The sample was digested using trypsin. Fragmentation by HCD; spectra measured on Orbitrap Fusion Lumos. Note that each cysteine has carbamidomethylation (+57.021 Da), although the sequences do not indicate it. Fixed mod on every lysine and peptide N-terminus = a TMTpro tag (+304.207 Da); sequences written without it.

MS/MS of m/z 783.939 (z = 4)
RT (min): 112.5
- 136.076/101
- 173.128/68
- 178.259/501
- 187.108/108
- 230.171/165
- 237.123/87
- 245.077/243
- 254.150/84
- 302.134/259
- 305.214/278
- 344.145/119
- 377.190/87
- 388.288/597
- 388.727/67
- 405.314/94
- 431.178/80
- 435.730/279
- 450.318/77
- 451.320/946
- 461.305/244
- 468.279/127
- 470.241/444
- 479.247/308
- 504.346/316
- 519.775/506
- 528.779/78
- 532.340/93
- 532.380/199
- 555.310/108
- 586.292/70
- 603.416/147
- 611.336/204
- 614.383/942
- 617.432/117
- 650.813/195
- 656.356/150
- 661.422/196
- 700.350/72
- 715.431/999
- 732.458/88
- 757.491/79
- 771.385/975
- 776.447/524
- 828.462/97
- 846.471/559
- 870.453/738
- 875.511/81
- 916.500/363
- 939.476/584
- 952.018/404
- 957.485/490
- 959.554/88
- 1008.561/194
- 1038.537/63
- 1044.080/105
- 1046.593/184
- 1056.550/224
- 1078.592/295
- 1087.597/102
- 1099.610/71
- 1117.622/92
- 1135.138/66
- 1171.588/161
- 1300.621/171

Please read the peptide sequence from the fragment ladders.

A neutral mass of 3131.727 Da follows from the precursor at m/z 783.939 with charge 4+.

Take water plus a proton (19.018) as the start and read the y series from the C-terminus:
y1 451.320: +432.302 = K(+304.21)
y2 614.383: +163.063 = Y
y3 715.431: +101.048 = T
y4 846.471: +131.040 = M
y5 959.554: +113.083 = L/I
y6 1046.593: +87.039 = S
y7 1117.622: +71.029 = A
What is left from the last y ion to MH+: 2015.11 = unidentified residues

b ions in order from the N-terminus, measured from a proton (1.007):
b1 468.279: +467.272 = Y with the terminal +304.21
b2 555.310: +87.031 = S
b3 656.356: +101.046 = T
b4 771.385: +115.029 = D
b5 870.453: +99.068 = V
b6 957.485: +87.032 = S
b7 1056.550: +99.065 = V
b8 1171.588: +115.038 = D
b9 1300.621: +129.033 = E

Between the cleavages of b 1300.621 and y 1117.622, by the precursor mass: 715.50 = unidentified residues

Putting the steps together: YSTDVSVDE<715.50>ASLMTYK. This is not a full sequence. Leu and Ile weigh the same, so both are written L.

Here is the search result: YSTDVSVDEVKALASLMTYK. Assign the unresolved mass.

715.50 = VK(tmtpro)AL (calculated 715.492)
Whole peptide: calculated 3131.725 Da, measured 3131.727.

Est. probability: 99%
Ion assignments: y(1) 451.32, y(2) 614.38, y(3) 715.43, y(4) 846.47, y(5) 959.55, y(6) 1046.59, y(7) 1117.62, b(1) 468.28, b(2) 555.31, b(3) 656.36, b(4) 771.39, b(5) 870.45, b(6) 957.49, b(7) 1056.55, b(8) 1171.59, b(9) 1300.62, b(11)^2+ 916.50, b(12)^2+ 952.02, b(13)^2+ 1008.56, b(14)^2+ 1044.08, b(15)^2+ 1087.60, y(4)-H2O 828.46, y(7)-H2O 1099.61, b(6)-H2O 939.48, b(7)-H2O 1038.54, b(15)-H2O^2+ 1078.59, b(16)-H2O^2+ 1135.14, int VS 187.11, int DE 245.08, int DVS 302.13, int VDE 344.15, int SVDE 431.18, int KA 504.35, int VK 532.38, int VKA 603.42, int KAL 617.43, int EVK 661.42, int EVKA 732.46, int DEVK 776.45, immonium Y 136.08, whole tag 305.21